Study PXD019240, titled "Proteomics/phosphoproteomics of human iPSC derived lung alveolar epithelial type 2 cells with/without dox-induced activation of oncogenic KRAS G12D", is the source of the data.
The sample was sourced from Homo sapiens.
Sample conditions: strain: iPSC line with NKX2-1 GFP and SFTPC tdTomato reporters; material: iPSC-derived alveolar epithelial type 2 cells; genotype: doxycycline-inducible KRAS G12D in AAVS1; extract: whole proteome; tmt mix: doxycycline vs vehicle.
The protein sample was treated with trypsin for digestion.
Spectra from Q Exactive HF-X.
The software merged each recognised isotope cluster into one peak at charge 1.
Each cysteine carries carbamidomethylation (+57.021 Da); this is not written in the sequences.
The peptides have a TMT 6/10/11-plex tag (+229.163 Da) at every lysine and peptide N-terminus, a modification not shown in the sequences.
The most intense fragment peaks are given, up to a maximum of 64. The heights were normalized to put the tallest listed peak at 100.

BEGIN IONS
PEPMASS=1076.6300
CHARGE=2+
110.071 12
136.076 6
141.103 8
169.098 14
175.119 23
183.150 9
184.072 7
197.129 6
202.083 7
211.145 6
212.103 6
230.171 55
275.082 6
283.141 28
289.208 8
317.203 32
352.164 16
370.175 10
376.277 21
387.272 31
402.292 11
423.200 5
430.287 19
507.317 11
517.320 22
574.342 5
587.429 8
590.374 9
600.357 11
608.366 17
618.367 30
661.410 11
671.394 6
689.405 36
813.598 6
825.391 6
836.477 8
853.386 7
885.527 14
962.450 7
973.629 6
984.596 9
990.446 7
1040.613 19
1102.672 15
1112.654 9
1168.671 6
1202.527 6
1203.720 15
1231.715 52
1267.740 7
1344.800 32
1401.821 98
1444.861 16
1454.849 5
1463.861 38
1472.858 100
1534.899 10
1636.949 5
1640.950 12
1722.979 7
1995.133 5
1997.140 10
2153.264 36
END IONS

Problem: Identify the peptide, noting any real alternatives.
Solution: SLSTAPVVQPLSIQDLVR
Probability correct: 99%
Other possibilities: none

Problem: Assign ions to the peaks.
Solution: y1+ = 175.119 | cleaved tag = 230.171 | a1+ = 289.208 | b1+ = 317.203 | y3+ = 387.272 | a2+ = 402.292 | b2+ = 430.287 | b3+ = 517.320 | a4+ = 590.374 | b4-H2O+ = 600.357 | b4+ = 618.367 | a5+ = 661.410 | b5-H2O+ = 671.394 | b5+ = 689.405 | b7+ = 885.527 | b8+ = 984.596 | y9+ = 1040.613 | b9+ = 1112.654 | y10+ = 1168.671 | y11+ = 1267.740 | y13+ = 1463.861 | y14+ = 1534.899 | y16+ = 1722.979

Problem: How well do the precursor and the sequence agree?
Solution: m/z (calc) = 1076.6306; error = -0.5 ppm.

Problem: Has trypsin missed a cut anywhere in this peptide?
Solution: Count: 0.

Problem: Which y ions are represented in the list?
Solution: y1, y3, y9, y10, y11, y13, y14 and y16.

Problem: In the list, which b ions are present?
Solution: b1, b2, b3, b4, b5, b7, b8 and b9.